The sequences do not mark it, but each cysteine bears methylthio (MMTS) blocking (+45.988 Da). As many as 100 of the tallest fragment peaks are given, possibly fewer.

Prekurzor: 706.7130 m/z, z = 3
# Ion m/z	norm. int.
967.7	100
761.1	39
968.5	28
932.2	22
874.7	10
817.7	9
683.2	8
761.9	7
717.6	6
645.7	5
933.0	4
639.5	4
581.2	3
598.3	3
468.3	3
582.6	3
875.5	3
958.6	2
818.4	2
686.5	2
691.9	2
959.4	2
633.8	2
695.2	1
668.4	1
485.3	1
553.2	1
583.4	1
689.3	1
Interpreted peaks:
717.6 y12(2+)
761.1 y13(2+) +S
817.7 y14(2+) +I
874.7 y15(2+) +N
932.2 y16(2+) +D
967.7 y17(2+) +A
683.2 y18(3+) +L
598.3 b6
958.6 y17-H2O(2+)
581.2 b6-NH3
Suggested sequence: ALADNISGVILFHESLYQK [0.99]
Theoretical neutral mass: 2117.1157 Da
Share of listed intensity explained: 73%
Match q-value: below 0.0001
Precursor neutral mass: 2117.117 Da

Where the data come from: organism=Bemisia tabaci. Sample conditions: material: whole adult insects; medium: cotton seedlings. The protease here was trypsin. MS/MS acquired on LTQ Orbitrap Velos. Fragment m/z values are accurate only to about 0.5.